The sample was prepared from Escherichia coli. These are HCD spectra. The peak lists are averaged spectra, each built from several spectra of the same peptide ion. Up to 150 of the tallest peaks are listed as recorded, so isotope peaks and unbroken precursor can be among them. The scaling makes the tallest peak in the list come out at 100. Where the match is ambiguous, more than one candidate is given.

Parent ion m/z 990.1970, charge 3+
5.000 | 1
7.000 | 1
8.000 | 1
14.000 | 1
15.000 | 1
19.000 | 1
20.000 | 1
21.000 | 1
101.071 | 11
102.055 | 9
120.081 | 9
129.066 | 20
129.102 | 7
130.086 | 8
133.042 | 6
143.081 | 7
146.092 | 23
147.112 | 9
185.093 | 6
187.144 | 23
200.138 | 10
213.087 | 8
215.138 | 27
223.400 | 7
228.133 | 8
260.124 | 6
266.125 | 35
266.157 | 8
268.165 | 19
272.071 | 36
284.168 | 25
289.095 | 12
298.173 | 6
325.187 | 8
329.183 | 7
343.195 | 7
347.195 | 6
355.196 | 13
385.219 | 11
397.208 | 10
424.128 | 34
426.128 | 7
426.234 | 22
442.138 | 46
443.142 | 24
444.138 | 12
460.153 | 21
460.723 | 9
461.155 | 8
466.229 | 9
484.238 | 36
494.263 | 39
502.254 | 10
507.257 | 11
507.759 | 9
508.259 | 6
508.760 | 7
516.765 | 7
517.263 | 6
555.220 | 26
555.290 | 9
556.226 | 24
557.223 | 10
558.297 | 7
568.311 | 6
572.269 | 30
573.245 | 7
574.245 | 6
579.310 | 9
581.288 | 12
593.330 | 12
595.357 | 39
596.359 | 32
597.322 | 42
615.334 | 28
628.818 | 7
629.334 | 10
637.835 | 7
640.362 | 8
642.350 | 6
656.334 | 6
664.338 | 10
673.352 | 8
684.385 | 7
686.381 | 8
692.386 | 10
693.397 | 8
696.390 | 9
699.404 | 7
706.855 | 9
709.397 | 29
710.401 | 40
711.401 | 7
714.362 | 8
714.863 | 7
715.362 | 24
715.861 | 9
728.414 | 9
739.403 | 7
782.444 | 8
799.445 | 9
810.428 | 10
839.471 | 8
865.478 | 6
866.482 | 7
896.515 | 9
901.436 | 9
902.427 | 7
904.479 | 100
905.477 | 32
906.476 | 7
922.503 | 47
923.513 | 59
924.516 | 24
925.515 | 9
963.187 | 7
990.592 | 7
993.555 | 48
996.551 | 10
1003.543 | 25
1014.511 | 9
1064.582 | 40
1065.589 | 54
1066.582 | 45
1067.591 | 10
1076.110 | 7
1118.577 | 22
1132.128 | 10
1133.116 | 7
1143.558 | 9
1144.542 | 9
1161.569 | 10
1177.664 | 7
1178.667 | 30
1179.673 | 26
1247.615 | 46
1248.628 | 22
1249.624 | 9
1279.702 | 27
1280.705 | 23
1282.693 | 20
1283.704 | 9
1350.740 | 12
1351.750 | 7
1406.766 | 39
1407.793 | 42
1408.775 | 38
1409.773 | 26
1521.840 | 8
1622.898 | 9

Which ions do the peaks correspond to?
* 102.06 = Imm-E
* 120.08 = Imm-F
* 129.10 = y(1)-H2O
* 130.09 = y(1)-NH3
* 147.11 = y(1)
* 260.12 = b(3)
* 298.17 = internal-PLS
* 329.18 = y(3)-H2O
* 347.20 = y(3)
* 355.20 = b(4)-H2O
* 484.24 = b(5)-H2O
* 494.26 = y(4)
* 502.25 = b(5)
* 558.30 = internal-PDVVF
* 593.33 = y(5)
* 597.32 = b(6)-H2O
* 615.33 = b(6)
* 629.33 = internal-PDVVFA
* 692.39 = y(6)
* 693.40 = y(6) M+1
* 710.40 = b(7)-H2O
* 711.40 = b(7)-H2O M+1
* 728.41 = b(7)
* 799.45 = b(8)
* 896.52 = b(9)
* 904.48 = y(8)
* 905.48 = y(8) M+1
* 906.48 = y(8) M+2
* 1003.54 = y(9)
* 1118.58 = y(10)
* 1247.62 = y(11)
* 1248.63 = y(11) M+1
* 1249.62 = y(11) M+2
* 1282.69 = b(13)
* 1283.70 = b(13) M+1

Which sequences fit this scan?
TGTIEIIAPLSGEIVNIEDVPDVVFAEK (near certain)

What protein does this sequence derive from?
PTS system glucose-specific EIIA component (crr, P69783), residues 18 to 45.

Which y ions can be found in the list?
y1, y3, y4, y5, y6, y8, y9, y10 and y11.

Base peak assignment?
Peak m/z 904.479 -> y(8): the last 8 residues (PDVVFAEK), charge 1+.

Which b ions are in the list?
b3, b5, b6, b7, b8, b9 and b13.